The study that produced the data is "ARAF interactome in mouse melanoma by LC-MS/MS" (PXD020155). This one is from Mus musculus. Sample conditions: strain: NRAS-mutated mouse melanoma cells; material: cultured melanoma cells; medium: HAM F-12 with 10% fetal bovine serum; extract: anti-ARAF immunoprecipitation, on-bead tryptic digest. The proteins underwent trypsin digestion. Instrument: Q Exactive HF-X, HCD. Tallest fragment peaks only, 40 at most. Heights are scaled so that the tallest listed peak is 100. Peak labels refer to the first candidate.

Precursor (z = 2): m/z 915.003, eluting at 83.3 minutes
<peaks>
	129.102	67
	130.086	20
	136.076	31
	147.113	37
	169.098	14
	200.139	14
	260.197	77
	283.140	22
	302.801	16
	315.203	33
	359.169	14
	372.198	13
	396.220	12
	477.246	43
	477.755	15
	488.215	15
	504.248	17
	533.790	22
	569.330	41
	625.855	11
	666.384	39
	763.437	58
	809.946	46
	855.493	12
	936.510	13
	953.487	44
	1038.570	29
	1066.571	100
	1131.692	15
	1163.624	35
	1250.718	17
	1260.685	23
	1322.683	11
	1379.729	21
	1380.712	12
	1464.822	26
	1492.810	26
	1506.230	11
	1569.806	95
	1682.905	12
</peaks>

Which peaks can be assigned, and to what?
y1 +K (147.113) | y2 +I (260.197) | y5 +PPD (569.330) | y6 +P (666.384) | y7 +P (763.437) | y10 +VRL (1131.692) | y14(2+) (809.946) | b8 (953.487) | b8(2+) (477.246) | b9 +L (1066.571) | b9(2+) (533.790) | b10 +P (1163.624) | b11 +P (1260.685) | b14 +PPD (1569.806) | b15 +I (1682.905) | y1-H2O (129.102) | y1-NH3 (130.086) | a9 (1038.570) | int PFNE (488.215) | int PPPPD (504.248)

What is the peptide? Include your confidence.
[Gln->pyro-Glu]-QVPFNEVRLPPPPDIK (confident, 99%)

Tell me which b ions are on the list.
b8, b9, b10, b11, b14 and b15.